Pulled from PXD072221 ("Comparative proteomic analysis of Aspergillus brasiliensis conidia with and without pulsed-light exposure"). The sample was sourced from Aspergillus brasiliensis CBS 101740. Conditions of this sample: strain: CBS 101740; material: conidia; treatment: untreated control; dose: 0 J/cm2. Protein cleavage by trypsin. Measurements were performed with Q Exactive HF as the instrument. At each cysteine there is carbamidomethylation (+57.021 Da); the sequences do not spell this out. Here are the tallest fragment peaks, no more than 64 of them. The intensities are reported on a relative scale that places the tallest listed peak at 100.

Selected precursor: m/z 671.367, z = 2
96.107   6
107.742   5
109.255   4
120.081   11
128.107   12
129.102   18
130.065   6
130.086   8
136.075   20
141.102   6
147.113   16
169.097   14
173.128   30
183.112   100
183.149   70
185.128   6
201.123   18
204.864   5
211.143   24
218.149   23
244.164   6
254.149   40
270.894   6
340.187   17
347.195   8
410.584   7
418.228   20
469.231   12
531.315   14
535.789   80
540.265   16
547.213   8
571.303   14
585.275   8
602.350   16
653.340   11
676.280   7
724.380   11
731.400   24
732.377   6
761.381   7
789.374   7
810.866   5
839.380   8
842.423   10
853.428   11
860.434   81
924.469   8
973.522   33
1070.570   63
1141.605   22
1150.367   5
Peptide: VTAPIEEALAEAK (prob. 99%)
Modifications: none; Formula: C59H100N14O21; Matched intensity: 79%; Backbone bonds with an ion: 10 of 12; Taxon: Aspergillus brasiliensis; Residues whose order the peaks leave open: V1-T2
Matched peaks: y1-H2O 129.102, y1-NH3 130.086, internal AP-CO 141.102, y1 147.113, internal AP 169.097, a2 173.128, b2-H2O 183.112, internal PI-CO 183.149, internal AL 185.128, b2 201.123, internal PI 211.143, y2 218.149, a3 244.164, b3-H2O 254.149, internal PIE 340.187, y3 347.195, y4 418.228, internal PIEE 469.231, y5 531.315, y10++ 535.789, internal PIEEA 540.265, y11++ 571.303, y6 602.350, y8-H2O 842.423, y8 860.434, y9 973.522, y10 1070.570, y11 1141.605